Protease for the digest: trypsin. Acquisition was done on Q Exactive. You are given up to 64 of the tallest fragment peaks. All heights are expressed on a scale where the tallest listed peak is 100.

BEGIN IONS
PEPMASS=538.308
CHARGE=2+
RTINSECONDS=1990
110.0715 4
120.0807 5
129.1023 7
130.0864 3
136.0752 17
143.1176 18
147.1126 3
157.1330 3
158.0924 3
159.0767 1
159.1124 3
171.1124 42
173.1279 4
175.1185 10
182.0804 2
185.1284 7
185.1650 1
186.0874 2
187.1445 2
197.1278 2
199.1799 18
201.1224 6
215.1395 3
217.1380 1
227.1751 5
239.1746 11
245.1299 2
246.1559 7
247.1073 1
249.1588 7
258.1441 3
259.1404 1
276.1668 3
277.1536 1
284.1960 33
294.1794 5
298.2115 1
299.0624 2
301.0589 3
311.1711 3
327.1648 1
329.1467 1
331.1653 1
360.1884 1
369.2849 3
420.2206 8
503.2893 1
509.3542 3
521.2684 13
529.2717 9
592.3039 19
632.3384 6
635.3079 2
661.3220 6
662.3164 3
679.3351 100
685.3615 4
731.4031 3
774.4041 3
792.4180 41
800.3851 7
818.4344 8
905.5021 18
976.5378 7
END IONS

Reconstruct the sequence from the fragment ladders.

At charge 2+, a precursor m/z of 538.308 gives a neutral mass of 1074.601 Da.

y fragments, read from the C-terminus, starting with one water and one proton (19.018):
y1 175.1185: +156.1007 = R
y2 276.1668: +101.0483 = T
y4 420.2206: +144.0538 = a gap (could be G + S, in either order)
y5 521.2684: +101.0478 = T
y6 592.3039: +71.0355 = A
y7 679.3351: +87.0312 = S
y8 792.4180: +113.0829 = L/I
y9 905.5021: +113.0841 = L/I
y10 976.5378: +71.0357 = A
From the last y ion to the intact peptide (MH+): 99.07 = V

The b ladder begins at 1.007 (a proton) and is read from the N-terminus:
b2 171.1124: +170.1051 = a gap (could be A + V, or G + L/I, in either order)
b3 284.1960: +113.0836 = L/I

Result: VALLSAT[144.0538 Da]TR, incomplete where a mass is shown. Read L as L or I.

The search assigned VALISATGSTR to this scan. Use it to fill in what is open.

144.0538 Da is GS, whose residues add up to 144.053.
Whole peptide: calculated 1074.603 Da, measured 1074.601.

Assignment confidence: confident
Matched peaks:
* 143.1176 = a2
* 157.1330 = AL-CO internal
* 158.0924 = y1-NH3
* 159.0767 = SA internal
* 171.1124 = b2
* 173.1279 = IS-CO internal
* 175.1185 = y1
* 185.1284 = AL internal
* 199.1799 = LI-CO internal
* 201.1224 = IS internal
* 227.1751 = LI internal
* 259.1404 = y2-NH3
* 276.1668 = y2
* 284.1960 = b3
* 298.2115 = ALI internal
* 331.1653 = y7-H2O^2
* 420.2206 = y4
* 521.2684 = y5
* 592.3039 = y6
* 661.3220 = y7-H2O
* 679.3351 = y7
* 774.4041 = y8-H2O
* 792.4180 = y8
* 905.5021 = y9
* 976.5378 = y10